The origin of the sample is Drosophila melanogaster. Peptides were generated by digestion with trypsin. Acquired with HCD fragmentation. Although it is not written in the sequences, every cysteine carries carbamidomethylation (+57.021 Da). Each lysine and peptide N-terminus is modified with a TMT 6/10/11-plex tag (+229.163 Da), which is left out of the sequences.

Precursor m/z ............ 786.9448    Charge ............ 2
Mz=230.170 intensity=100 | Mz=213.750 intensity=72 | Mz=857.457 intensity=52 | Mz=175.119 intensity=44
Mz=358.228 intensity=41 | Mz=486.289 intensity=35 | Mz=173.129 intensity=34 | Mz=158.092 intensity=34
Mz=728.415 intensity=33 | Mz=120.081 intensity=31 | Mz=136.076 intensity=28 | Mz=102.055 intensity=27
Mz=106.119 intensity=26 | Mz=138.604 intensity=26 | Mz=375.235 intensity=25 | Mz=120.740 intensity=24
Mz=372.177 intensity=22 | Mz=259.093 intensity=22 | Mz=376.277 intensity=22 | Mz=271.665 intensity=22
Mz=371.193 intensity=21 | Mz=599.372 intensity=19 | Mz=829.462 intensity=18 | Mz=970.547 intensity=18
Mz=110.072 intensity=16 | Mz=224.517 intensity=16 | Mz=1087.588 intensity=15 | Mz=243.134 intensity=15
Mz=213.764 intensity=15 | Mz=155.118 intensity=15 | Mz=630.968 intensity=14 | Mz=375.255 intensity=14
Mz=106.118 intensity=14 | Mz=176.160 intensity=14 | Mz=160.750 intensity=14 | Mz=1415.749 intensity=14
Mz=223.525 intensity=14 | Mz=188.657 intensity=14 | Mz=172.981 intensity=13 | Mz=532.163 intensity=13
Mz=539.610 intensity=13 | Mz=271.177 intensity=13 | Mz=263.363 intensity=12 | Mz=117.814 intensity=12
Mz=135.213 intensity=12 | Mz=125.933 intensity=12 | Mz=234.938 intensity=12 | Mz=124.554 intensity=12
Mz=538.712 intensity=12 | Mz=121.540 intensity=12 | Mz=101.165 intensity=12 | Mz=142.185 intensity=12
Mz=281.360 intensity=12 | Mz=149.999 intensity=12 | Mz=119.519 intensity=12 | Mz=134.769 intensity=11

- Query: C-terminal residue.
  Arginine, i.e. R.

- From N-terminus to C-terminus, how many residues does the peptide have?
  Its length is 11 residues.

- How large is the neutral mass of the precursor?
  It comes to 1571.875 Da, via (m/z − 1.00728) × 2.

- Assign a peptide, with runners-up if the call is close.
  - QQLEEIVESIR, confident, 99%

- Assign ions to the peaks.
  175.119 (y1), 375.235 (y3), 358.228 (b1), 486.289 (b2), 599.372 (b3), 728.415 (b4), 857.457 (b5), 970.547 (b6), 158.092 (y1-NH3), 271.177 (y2-NH3), 829.462 (a5), 371.193 (internal QLE), 372.177 (internal LEE), 102.055 (Imm-E), 230.170 (intact tag)

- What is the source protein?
  FI18256p1 (Pop1, Q7KVW2), residues 628 to 638.

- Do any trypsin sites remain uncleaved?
  It has none.